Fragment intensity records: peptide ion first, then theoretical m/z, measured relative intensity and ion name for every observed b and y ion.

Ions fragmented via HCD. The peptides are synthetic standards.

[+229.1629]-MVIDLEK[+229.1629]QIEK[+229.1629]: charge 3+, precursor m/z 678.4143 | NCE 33
361.211,27 "b1"
376.276,24 "y1"
460.279,19 "b2"
505.318,17 "y2"
552.363,37 "y5^2"
573.363,8 "b3"
616.884,8 "y6^2"
618.402,14 "y3"
644.391,17 "b7^2"
673.426,100 "y7^2"
688.390,46 "b4"
708.420,22 "b8^2"
730.940,17 "y8^2"
746.461,8 "y4"
764.962,10 "b9^2"
787.482,22 "y9^2"
801.474,3 "b5"
829.484,12 "b10^2"
837.016,22 "y10^2"
930.517,12 "b6"

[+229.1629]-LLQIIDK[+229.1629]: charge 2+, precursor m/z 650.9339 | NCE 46
343.254,100 "b1"
376.276,76 "y1"
456.338,51 "b2"
491.303,23 "y2"
584.397,60 "b3"
604.387,19 "y3"
697.481,13 "b4"
717.471,8 "y4"
810.565,3 "b5"
845.529,3 "y5"
925.592,3 "b6"
958.613,4 "y6"

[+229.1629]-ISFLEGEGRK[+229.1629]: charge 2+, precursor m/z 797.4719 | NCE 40
343.254,89 "b1"
376.276,100 "y1"
388.235,8 "y5^2"
430.286,72 "b2"
532.377,5 "y2"
577.355,45 "b3"
589.398,55 "y3"
609.838,5 "b9^2"
626.348,4 "y9^2"
690.439,28 "b4"
775.462,43 "y5"
819.481,25 "b5"
876.503,7 "b6"
904.505,11 "y6"
1005.545,12 "b7"
1017.589,13 "y7"
1062.567,7 "b8"
1164.657,8 "y8"
1218.668,4 "b9"
1251.689,24 "y9"

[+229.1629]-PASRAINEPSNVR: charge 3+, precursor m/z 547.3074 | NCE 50
175.119,100 "y1"
274.187,12 "y2"
321.200,18 "b4^2"
327.223,2 "b1"
356.719,5 "b5^2"
388.230,6 "y3"
398.260,36 "b2"
413.261,3 "b6^2"
470.282,20 "b7^2"
475.262,13 "y4"
485.292,20 "b3"
534.804,18 "b8^2"
572.315,72 "y5"
583.330,5 "b9^2"
626.846,2 "b10^2"
641.393,4 "b4"
701.358,7 "y6"
733.402,2 "b12^2"
815.401,17 "y7"
928.485,9 "y8"
939.557,2 "b7"
999.522,10 "y9"
1068.600,3 "b8"

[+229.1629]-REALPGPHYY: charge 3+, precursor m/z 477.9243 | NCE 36
182.081,3 "y1"
258.161,1 "b2^2"
293.679,2 "b3^2"
345.145,4 "y2"
350.221,11 "b4^2"
398.748,5 "b5^2"
427.258,100 "b6^2"
475.785,21 "b7^2"
544.314,9 "b8^2"
586.351,2 "b3"
699.435,12 "b4"
733.330,1 "y6"
853.509,18 "b6"

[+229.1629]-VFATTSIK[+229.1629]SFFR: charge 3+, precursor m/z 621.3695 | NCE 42
175.119,100 "y1"
322.187,13 "y2"
329.239,83 "b1"
457.276,8 "y5^2"
469.256,9 "y3"
476.307,47 "b2"
547.344,43 "b3"
556.288,24 "y4"
557.335,8 "y7^2"
648.392,30 "b4"
653.910,33 "b8^2"
658.382,15 "y9^2"
693.901,26 "y10^2"
697.426,29 "b9^2"
749.440,18 "b5"
767.435,55 "y11^2"
770.961,10 "b10^2"
836.472,21 "b6"
844.495,17 "b11^2"
913.546,10 "y5"
1026.630,6 "y6"
1113.662,16 "y7"
1386.794,7 "y10"

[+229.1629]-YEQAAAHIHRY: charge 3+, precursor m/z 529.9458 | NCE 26
182.081,6 "y1"
294.666,2 "y4^2"
338.182,12 "y2"
363.196,55 "y5^2"
393.234,5 "b1"
398.714,19 "y6^2"
434.233,14 "y7^2"
469.751,5 "y8^2"
475.241,74 "y3"
500.756,81 "b7^2"
522.276,20 "b2"
557.298,28 "b8^2"
588.325,85 "y4"
625.828,11 "b9^2"
650.335,43 "b3"
721.372,59 "b4"
725.384,62 "y5"
792.409,50 "b5"
796.421,38 "y6"
863.446,100 "b6"
867.458,18 "y7"
938.495,5 "y8"
1000.505,3 "b7"
1113.589,3 "b8"

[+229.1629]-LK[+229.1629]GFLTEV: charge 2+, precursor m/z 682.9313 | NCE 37
118.086,2 "y1"
247.129,2 "y2"
343.254,26 "b1"
348.177,5 "y3"
452.805,100 "b4^2"
509.347,88 "b5^2"
559.871,84 "b6^2"
624.392,94 "b7^2"
700.512,5 "b2"
757.534,5 "b3"
904.602,14 "b4"
1017.686,8 "b5"
1022.608,10 "y7"
1118.734,3 "b6"
1247.776,1 "b7"

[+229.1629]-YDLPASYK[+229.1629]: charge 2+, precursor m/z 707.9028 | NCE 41
376.276,17 "y1"
393.234,12 "b1"
508.260,100 "b2"
539.339,9 "y2"
621.345,17 "b3"
626.371,13 "y3"
697.408,5 "y4"
718.397,4 "b4"
789.434,5 "b5"
794.461,29 "y5"
876.466,3 "b6"
907.545,7 "y6"
1022.572,2 "y7"

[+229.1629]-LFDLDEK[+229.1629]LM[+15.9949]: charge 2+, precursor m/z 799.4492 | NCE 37
166.053,3 "y1"
279.137,1 "y2"
343.254,48 "b1"
490.323,19 "b2"
605.350,100 "b3"
636.395,6 "y3"
660.384,70 "b7^2"
716.926,48 "b8^2"
718.434,13 "b4"
765.438,11 "y4"
833.461,75 "b5"
880.465,4 "y5"
962.503,27 "b6"
993.549,8 "y6"
1108.576,5 "y7"
1255.644,6 "y8"
1319.761,2 "b7"

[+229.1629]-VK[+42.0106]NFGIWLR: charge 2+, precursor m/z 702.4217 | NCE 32
175.119,100 "y1"
288.203,10 "y2"
329.239,60 "b1"
380.731,5 "b4^2"
409.242,16 "b5^2"
465.784,6 "b6^2"
474.282,12 "y3"
499.344,25 "b2"
558.824,21 "b7^2"
587.366,2 "y4"
613.387,16 "b3"
615.366,3 "b8^2"
644.388,12 "y5"
760.456,15 "b4"
791.456,9 "y6"
817.477,33 "b5"
905.499,19 "y7"
930.561,70 "b6"
1075.605,41 "y8"
1116.640,29 "b7"
1229.724,20 "b8"

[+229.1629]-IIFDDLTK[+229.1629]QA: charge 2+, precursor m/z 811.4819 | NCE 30
343.254,65 "b1"
456.338,58 "b2"
575.371,14 "y3"
603.407,17 "b3"
676.419,15 "y4"
702.929,65 "b8^2"
718.434,55 "b4"
766.958,100 "b9^2"
789.503,67 "y5"
833.461,65 "b5"
904.530,57 "y6"
946.545,12 "b6"
1019.557,23 "y7"
1047.592,9 "b7"
1166.625,48 "y8"
1279.710,48 "y9"

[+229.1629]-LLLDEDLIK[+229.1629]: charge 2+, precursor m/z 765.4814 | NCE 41
343.254,100 "b1"
376.276,77 "y1"
456.338,65 "b2"
489.360,30 "y2"
569.422,20 "b3"
602.444,45 "y3"
684.449,54 "b4"
717.471,12 "y4"
813.492,11 "b5"
846.513,19 "y5"
928.519,86 "b6"
961.540,16 "y6"
1041.603,22 "b7"
1074.624,13 "y7"
1154.687,7 "b8"
1187.708,11 "y8"

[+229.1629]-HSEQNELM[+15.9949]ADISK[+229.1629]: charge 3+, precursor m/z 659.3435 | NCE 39
227.634,1 "b2^2"
292.156,7 "b3^2"
356.185,33 "b4^2"
367.229,24 "b1"
376.276,31 "y1"
413.206,59 "b5^2"
454.261,13 "b2"
463.308,100 "y2"
477.728,90 "b6^2"
534.270,12 "b7^2"
576.392,50 "y3"
583.304,36 "b3"
607.787,3 "b8^2"
633.334,1 "y9^2"
691.419,36 "y4"
711.362,29 "b4"
762.456,37 "y5"
825.405,20 "b5"
909.491,6 "y6"
954.448,25 "b6"
1067.532,6 "b7"